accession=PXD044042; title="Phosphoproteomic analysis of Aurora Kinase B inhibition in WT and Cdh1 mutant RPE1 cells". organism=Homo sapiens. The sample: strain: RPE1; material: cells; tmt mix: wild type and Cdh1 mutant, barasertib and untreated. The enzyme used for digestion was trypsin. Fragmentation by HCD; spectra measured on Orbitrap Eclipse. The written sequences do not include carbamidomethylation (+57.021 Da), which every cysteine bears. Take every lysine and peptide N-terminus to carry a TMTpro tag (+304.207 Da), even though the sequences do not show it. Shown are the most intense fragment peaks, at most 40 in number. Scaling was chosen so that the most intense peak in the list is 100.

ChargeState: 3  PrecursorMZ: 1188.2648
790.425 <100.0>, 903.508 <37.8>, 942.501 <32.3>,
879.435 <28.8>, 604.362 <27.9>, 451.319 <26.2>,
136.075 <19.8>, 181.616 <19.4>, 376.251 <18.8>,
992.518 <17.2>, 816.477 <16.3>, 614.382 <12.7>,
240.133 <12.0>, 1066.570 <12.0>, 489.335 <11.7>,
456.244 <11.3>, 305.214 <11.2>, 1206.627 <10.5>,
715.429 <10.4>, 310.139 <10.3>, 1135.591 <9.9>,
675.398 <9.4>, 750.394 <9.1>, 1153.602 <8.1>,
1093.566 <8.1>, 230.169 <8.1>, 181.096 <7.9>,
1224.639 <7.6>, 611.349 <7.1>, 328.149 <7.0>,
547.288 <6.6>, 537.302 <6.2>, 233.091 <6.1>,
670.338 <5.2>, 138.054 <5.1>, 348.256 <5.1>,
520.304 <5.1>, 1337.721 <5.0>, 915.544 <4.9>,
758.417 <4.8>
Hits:
  SQTEEITSTTDSVYTGGTEVMVPSFCK (prob. 90%)
Modifications: only the fixed ones
Molecular formula: C140[13C]14H246N32[15N]4O55S2
Precursor error: +10.5 ppm
Share of listed intensity explained: 29%
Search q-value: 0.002
Taxon: Homo sapiens
Precursor neutral mass: 3561.773 Da
Order not fixed by the main ion series: S1-Q2, T3-E4, S8-V22, P23-S24
What each peak is: 451.319: y1 | 611.349: y2 | 758.417: y3 | 942.501: y5 | 520.304: b2 | 750.394: b4 | 879.435: b5 | 992.518: b6 | 1093.566: b7 | 136.075: imm Y | 305.214: whole tag